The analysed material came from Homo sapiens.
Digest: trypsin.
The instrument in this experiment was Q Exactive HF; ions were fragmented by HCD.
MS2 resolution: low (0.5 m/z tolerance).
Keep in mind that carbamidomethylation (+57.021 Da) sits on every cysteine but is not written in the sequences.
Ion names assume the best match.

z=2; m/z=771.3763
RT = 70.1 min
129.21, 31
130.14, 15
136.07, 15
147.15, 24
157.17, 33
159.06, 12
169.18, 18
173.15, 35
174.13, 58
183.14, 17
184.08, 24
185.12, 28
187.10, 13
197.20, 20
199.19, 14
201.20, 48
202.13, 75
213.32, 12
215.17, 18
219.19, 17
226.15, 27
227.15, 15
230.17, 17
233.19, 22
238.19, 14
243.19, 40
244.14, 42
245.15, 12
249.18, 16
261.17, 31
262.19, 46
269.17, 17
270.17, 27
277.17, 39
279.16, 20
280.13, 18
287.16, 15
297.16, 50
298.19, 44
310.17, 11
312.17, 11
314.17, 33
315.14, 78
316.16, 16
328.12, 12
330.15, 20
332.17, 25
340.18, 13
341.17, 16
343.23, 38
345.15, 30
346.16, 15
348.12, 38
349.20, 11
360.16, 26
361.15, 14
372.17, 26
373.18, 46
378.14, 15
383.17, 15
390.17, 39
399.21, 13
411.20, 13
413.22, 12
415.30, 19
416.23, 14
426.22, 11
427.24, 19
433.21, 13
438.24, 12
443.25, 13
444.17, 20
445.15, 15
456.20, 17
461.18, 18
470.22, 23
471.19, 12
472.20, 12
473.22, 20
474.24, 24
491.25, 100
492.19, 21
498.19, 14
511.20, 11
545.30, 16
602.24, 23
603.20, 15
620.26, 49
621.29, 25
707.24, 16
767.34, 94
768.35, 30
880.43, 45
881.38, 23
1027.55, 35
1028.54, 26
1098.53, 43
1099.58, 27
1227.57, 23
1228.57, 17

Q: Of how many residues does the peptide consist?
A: 13 amino acid residues.

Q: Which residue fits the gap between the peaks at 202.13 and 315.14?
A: That is a gap of 113.01, so it matches leucine or isoleucine (L/I) (residue mass 113.08).

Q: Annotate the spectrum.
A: 147.15 y1, 174.13 a2, 184.08 b2-H2O, 185.12 b2-NH3, 202.13 b2, 262.19 y2, 287.16 a3, 297.16 b3-H2O, 315.14 b3, 372.17 y3-H2O, 373.18 y3-NH3, 390.17 y3, 426.22 b4-H2O, 427.24 b4-NH3, 444.17 b4, 473.22 y4-H2O, 474.24 y4-NH3, 491.25 y4, 492.19 y4 M+1, 498.19 b5-NH3, 602.24 y5-H2O, 620.26 y5, 621.29 y5 M+1, 767.34 y6, 768.35 y6 M+1, 880.43 y7, 881.38 y7 M+1, 1027.55 y8, 1028.54 y8 M+1, 1098.53 y9, 1099.58 y9 M+1, 1227.57 y10, 1228.57 y10 M+1

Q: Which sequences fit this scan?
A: NSLEAFIFETQDK, probability 99%